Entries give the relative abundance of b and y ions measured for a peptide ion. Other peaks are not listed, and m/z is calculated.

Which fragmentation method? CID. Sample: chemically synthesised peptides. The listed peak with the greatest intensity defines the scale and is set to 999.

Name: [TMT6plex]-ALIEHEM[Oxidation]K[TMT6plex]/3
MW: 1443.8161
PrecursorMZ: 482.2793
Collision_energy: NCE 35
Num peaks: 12
376.276 70 y1
395.210 70 y4²⁺
397.242 180 b5²⁺
414.291 20 b2
459.731 100 y5²⁺
461.763 999 b6²⁺
523.311 70 y2
527.375 40 b3
535.281 30 b7²⁺
652.354 60 y3
656.418 160 b4
793.477 30 b5

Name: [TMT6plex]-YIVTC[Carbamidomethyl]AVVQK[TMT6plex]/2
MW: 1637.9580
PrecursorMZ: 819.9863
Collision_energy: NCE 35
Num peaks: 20
376.276 928 y1
393.234 999 b1
467.273 12 y6²⁺
504.334 488 y2
506.318 642 b2
603.403 678 y3
605.386 714 b3
623.873 155 y9²⁺
702.471 345 y4
706.434 773 b4
773.508 392 y5
866.464 238 b5
933.539 440 y6
937.501 416 b6
1034.587 963 y7
1036.570 619 b7
1133.655 797 y8
1135.638 511 b8
1246.739 904 y9
1263.697 488 b9

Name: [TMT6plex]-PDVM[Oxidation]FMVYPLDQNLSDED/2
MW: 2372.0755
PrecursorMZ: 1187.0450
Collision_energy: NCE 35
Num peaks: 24
442.250 10 b2
465.146 10 y4
541.318 20 b3
578.230 20 y5
688.354 20 b4
692.273 20 y6
820.332 40 y7
835.422 50 b5
935.359 40 y8
966.463 100 b6
1048.443 20 y9
1065.531 709 b7
1145.496 929 y10
1228.594 999 b8
1308.559 559 y11
1325.647 10 b9
1407.627 40 y12
1438.731 50 b10
1538.668 40 y13
1553.758 30 b11
1681.817 20 b12
1685.736 20 y14
1832.772 10 y15
1908.944 10 b14

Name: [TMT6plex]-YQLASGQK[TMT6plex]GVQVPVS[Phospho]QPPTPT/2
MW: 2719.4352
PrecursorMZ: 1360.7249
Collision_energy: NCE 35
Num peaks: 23
512.271 320 y5
521.292 30 b2
634.376 30 b3
705.413 50 b4
792.445 40 b5
809.969 70 b11²⁺
859.504 190 b12²⁺
906.397 160 y8
957.564 160 b14²⁺
977.525 40 b7
1003.450 110 y9
1102.518 40 y10
1105.093 90 b16²⁺
1153.619 20 b17²⁺
1230.577 50 y11
1252.669 60 b19²⁺
1329.645 20 y12
1334.783 90 b8
1391.805 40 b9
1490.873 160 b10
1618.932 180 b11
1718.000 999 b12
1914.121 60 b14

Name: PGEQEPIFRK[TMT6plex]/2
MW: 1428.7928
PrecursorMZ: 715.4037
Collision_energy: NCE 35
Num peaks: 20
284.124 80 b3
376.276 300 y1
412.183 130 b4
445.295 679 y5²⁺
509.816 80 y6²⁺
532.377 120 y2
541.225 320 b5
573.845 999 y7²⁺
638.278 340 b6
666.877 340 y9²⁺
679.445 559 y3
751.362 20 b7
792.529 40 y4
889.582 739 y5
898.430 30 b8
1018.625 110 y6
1054.532 160 b9
1146.683 60 y7
1275.726 220 y8
1332.747 30 y9